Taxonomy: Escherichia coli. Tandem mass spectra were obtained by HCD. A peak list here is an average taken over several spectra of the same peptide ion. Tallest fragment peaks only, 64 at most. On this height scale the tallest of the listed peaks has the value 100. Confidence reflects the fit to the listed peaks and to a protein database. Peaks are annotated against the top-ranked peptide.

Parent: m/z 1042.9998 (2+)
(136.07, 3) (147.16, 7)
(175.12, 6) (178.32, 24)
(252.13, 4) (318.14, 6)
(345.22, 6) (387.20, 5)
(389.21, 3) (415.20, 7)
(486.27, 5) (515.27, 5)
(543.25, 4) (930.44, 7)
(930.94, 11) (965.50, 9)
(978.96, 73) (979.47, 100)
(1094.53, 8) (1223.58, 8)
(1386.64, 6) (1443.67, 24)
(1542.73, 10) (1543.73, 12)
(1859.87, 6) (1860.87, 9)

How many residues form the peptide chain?
Residues: 20.

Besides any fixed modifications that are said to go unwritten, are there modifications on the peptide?
No modification to report.

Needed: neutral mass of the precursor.
Take the m/z, subtract 1.00728, multiply what remains by 2, and you get 2083.985 Da.

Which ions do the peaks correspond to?
175.12  y1
345.22  y3
965.50  y9
1094.53  y10
1223.58  y11
1386.64  y12
1443.67  y13
1542.73  y14
1859.87  y17
930.44  y17(2+)
978.96  y18(2+)
543.25  b6
515.27  a6
252.13  int. PPG
318.14  int. PGY
415.20  int. PPGY
136.07  imm. Y
930.94  y17(2+) isotope
979.47  y18(2+) isotope
1543.73  y14 isotope
1860.87  y17 isotope

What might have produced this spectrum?
GAPPGYVGYEEGGYLTEAVR [very strong]

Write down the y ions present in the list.
y1, y3, y9, y10, y11, y12, y13, y14, y17 and y18.

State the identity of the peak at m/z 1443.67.
The ion at m/z 1443.67 is y13, corresponding to the last 13 residues (GYEEGGYLTEAVR), charge 1+.

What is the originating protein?
Chaperone protein ClpB (clpB, P63284), residues 648 to 667.